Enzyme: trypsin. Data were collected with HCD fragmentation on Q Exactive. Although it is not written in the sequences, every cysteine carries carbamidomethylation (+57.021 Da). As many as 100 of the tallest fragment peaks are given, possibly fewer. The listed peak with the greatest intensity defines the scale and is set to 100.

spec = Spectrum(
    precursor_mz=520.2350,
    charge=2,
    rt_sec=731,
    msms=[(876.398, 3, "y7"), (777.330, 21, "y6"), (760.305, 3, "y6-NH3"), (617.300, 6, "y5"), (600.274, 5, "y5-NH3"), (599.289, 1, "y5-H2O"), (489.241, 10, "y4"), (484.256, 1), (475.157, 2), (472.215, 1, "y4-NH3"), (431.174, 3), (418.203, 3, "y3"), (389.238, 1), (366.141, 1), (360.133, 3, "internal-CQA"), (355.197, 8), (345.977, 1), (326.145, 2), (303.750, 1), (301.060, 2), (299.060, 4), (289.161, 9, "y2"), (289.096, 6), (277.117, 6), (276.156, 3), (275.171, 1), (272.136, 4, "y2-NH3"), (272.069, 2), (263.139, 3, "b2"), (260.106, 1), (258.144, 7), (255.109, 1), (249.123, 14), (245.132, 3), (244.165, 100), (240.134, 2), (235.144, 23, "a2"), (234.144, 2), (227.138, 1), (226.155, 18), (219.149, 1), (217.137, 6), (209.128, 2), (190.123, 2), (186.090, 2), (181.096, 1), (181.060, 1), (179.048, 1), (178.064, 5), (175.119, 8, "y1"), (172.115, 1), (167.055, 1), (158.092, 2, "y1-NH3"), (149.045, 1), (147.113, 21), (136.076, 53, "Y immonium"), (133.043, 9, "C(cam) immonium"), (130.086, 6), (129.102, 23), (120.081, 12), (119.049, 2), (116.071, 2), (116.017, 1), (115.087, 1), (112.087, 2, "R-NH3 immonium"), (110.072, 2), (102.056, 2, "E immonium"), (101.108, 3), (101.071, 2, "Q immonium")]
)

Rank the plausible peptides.
YVCQAENR
Conf.: 0.99

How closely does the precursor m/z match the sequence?
The computed m/z is 520.2349; the error is therefore +0.2 ppm.

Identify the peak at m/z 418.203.
That's y3 at m/z 418.203, in other words the last 3 residues (ENR), charge 1+.

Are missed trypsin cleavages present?
Missed sites: 0.